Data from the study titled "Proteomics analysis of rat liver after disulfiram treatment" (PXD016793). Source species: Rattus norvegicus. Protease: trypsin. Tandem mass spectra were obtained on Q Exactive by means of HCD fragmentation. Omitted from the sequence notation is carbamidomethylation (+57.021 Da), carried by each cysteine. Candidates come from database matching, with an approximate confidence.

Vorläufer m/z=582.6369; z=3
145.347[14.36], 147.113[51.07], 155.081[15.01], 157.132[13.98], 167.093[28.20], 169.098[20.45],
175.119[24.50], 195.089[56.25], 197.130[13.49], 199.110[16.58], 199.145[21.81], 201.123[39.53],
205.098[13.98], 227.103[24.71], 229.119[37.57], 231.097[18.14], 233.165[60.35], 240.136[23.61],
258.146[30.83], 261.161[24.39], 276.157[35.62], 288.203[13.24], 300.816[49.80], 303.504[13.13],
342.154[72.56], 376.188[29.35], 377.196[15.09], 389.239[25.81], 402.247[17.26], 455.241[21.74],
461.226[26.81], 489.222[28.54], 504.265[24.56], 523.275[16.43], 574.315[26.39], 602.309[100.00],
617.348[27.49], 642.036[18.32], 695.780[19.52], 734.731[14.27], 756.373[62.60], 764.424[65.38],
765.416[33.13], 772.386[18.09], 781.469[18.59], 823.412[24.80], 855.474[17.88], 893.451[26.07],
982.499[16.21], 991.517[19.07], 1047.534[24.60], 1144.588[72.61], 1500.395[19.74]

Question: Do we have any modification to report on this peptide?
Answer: No, none.

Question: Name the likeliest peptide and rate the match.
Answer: LFGHFPGPEFLDIEK
Probability correct: 99%

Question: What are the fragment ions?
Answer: 147.113 is y1+; 276.157 is y2+; 389.239 is y3+; 504.265 is y4+; 617.348 is y5+; 764.424 is y6+; 893.451 is y7+; 1047.534 is y9+; 1144.588 is y10+; 261.161 is b2+; 455.241 is b4+; 602.309 is b5+; 756.373 is b7+; 258.146 is y2-H2O+; 233.165 is a2+; 574.315 is a5+; 155.081 is int. PG; 167.093 is int. GH-CO; 195.089 is int. GH; 201.123 is int. LD-CO; 205.098 is int. FG; 227.103 is int. PE; 229.119 is int. LD; 342.154 is int. FGH; 376.188 is int. FLD; 489.222 is int. FGHF

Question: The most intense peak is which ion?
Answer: Peak m/z 602.309 -> b5+: the first 5 residues (LFGHF), charge 1+.

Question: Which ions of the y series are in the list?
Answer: y1, y2, y3, y4, y5, y6, y7, y9 and y10.